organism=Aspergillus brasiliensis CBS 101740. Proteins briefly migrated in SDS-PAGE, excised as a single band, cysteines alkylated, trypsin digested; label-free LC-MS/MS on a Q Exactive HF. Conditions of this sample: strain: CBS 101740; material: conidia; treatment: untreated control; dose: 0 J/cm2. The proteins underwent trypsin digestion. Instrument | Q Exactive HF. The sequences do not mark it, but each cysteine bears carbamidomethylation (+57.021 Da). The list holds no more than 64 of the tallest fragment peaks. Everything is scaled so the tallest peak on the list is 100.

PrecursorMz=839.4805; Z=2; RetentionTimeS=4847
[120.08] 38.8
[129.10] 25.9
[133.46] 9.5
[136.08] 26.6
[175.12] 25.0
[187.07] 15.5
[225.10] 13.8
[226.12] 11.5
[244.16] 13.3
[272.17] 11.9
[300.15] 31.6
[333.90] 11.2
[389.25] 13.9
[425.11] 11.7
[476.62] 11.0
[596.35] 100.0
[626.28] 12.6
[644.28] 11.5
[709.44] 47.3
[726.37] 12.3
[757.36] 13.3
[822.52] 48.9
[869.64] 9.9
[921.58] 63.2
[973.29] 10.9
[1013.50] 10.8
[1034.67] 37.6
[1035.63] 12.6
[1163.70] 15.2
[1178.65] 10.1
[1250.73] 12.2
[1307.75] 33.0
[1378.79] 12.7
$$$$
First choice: DALAGSEIVLIPAGVPR
Est. probability: 99%
Chemical formula: C75H128N20O23; Calculated monoisotopic mass: 1676.9461 Da; Mass error: +0.2 ppm; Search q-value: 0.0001; Protein: Malate dehydrogenase (ASPBRDRAFT_29325, A0A1L9ULA4); Position in protein: 88-104; Precursor neutral mass: 1676.946 Da; Order not shown by the fragments: D1-A2, P12-V15
Labelled peaks:
y1+	175.12
y2+	272.17
y6+	596.35
y7+	709.44
y8+	822.52
y9+	921.58
y10+	1034.67
y11+	1163.70
y12+	1250.73
y13+	1307.75
y14+	1378.79
b2+	187.07
b3+	300.15
b7+	644.28
b8+	757.36
b7-H2O+	626.28
PAG internal	226.12